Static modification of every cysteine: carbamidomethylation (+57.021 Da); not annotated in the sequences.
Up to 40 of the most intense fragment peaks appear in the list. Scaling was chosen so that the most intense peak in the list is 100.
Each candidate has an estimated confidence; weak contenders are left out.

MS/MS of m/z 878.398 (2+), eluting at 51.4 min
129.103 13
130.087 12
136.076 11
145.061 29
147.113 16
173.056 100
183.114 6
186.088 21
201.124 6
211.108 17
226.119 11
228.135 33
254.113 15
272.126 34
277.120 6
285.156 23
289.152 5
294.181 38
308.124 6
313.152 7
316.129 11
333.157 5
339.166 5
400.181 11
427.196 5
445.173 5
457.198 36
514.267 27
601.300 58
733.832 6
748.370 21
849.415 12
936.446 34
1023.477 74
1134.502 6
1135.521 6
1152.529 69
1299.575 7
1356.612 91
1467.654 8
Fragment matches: 147.113 is y1+ +K | 294.181 is y2+ +F | 514.267 is y4+ +GY | 601.300 is y5+ +S | 748.370 is y6+ +F | 849.415 is y7+ +T | 936.446 is y8+ +S | 1023.477 is y9+ +S | 1152.529 is y10+ +E | 1299.575 is y11+ +F | 1356.612 is y12+ +G | 173.056 is b1+ +[+43.0058]-E | 272.126 is b2+ +V | 400.181 is b3+ +Q | 457.198 is b4+ +G | 129.103 is y1-H2O+ | 130.087 is y1-NH3+ | 1134.502 is y10-H2O+ | 1467.654 is y13-NH3+ | 733.832 is y13-H2O++ | 254.113 is b2-H2O+ | 145.061 is a1+ | 186.088 is int(QG) | 228.135 is int(VQ) | 277.120 is int(FE) | 285.156 is int(VQG) | 308.124 is int(SGY) | 333.157 is int(QGF) | 136.076 is immonium Y
Putative peptide: [+43.0058]-EVQGFESSTFSGYFK
Probability: 90%
Modified residues: carbamylation on the N-terminus; Calculated mass: 1754.7788 Da; Backbone bonds with an ion: 13 of 14; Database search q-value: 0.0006; Protein match: Gelsolin (Gsn, P13020); Organism: Mus musculus

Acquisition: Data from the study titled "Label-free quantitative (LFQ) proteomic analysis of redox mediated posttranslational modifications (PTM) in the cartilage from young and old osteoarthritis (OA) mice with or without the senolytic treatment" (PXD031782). Sample from Mus musculus. Sample conditions: strain: C57BL/6; material: knee joint cartilage; health: osteoarthritis (anterior cruciate ligament transection). Digestion: trypsin. Instrument | Q Exactive HF.